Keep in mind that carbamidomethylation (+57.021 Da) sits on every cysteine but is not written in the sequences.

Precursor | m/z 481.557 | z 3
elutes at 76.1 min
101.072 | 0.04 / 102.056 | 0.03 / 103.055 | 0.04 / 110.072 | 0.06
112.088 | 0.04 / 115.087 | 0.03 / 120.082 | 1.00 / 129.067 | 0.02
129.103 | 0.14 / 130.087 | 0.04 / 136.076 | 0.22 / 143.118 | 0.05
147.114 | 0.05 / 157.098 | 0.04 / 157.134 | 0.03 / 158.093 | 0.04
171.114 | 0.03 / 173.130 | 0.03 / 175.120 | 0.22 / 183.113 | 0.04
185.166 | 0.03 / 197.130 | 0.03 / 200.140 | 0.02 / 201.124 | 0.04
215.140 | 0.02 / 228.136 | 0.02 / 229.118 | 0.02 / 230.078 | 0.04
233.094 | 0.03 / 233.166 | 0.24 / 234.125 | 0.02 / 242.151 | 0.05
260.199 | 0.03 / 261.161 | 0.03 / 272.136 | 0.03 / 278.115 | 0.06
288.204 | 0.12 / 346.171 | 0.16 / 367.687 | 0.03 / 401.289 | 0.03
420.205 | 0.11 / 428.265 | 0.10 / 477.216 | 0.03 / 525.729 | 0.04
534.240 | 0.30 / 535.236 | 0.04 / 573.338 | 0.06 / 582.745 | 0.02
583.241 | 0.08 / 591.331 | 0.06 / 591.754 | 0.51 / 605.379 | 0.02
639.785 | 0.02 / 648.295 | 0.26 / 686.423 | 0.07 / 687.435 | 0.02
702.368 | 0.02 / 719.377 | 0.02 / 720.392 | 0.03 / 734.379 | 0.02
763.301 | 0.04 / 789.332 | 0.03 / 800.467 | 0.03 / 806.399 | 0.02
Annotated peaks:
y1 175.12
y3 420.21
y4 535.24
y5 2+ 346.17
y7 2+ 477.22
y8 2+ 534.24
y9 2+ 591.75
y10 2+ 648.30
b2 261.16
y1-NH3 158.09
y2-NH3 272.14
y6-NH3 789.33
y8-NH3 2+ 525.73
y9-H2O 2+ 582.75
y9-NH3 2+ 583.24
y10-NH3 2+ 639.79
a2 233.17
int(LN[+0.9840]-CO) 201.12
int(LN[+0.9840]) 229.12
int(N[+0.9840]N) 230.08
imm R-NH3 112.09
imm F 120.08
Proposed peptide: FLN[+0.9840]NFDRDMNR
Confidence: secure
Molecular formula: C61H91N19O20S | Theoretical neutral mass: 1441.6408 Da | Bond coverage: 8 of 10 | Protein match: 1,4-alpha-glucan-branching enzyme (GBE1, Q04446) | Species: Homo sapiens | Observed mass: 1441.649 Da | Stretches of unproven order: F5-D6, M9-N10

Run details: Biological source: Homo sapiens. Experimental condition: method: Q Exactive, LC-MS/MS. Proteins were cut into peptides with trypsin. MS2 fragmentation method: HCD.